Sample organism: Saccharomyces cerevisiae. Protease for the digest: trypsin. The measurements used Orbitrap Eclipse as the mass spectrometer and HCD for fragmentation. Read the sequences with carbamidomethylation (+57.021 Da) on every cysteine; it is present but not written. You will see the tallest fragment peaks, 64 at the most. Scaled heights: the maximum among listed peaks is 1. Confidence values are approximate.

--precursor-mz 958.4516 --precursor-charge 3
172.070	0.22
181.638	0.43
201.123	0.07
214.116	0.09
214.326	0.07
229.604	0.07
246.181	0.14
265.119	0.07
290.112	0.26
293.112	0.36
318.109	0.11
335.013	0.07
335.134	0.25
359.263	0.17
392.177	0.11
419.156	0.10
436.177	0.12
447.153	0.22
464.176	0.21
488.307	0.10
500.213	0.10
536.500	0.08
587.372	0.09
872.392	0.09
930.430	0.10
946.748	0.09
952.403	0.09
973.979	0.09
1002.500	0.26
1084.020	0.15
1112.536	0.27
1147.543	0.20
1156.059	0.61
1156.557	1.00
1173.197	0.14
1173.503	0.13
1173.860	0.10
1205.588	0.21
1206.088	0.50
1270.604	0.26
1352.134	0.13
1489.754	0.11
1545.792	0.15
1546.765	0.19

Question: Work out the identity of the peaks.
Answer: 246.181 y2 +VK, 359.263 y3 +I, 488.307 y4 +E, 587.372 y5 +V, 1545.792 y13, 973.979 y17²⁺, 1002.500 y18²⁺ +G, 1084.020 y19²⁺ +Y, 1112.536 y20²⁺ +G, 1156.059 y21²⁺ +S, 1205.588 y22²⁺ +V, 172.070 b2 +GN, 335.134 b3 +Y, 464.176 b4 +E, 1147.543 y21-NH3²⁺, 318.109 b3-NH3, 447.153 b4-NH3, 265.119 internal YE-CO, 293.112 internal YE, 392.177 internal YEV, 1156.557 y21²⁺ M+1, 1206.088 y22²⁺ M+1

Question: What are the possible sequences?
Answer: GNYEVSGYGSQSVGDEKDDWIVEIVK
How sure: 99%

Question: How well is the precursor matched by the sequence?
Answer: Calculated m/z 958.4540 implies an error of -2.5 ppm.

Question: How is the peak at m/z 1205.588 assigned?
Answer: The peak at m/z 1205.588 is the ion y22²⁺, which here means the last 22 residues (VSGYGSQSVGDEKDDWIVEIVK), charge 2+.

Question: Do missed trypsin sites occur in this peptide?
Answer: n = 1; after K17.

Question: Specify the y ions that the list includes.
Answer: y2, y3, y4, y5, y13, y17, y18, y19, y20, y21 and y22.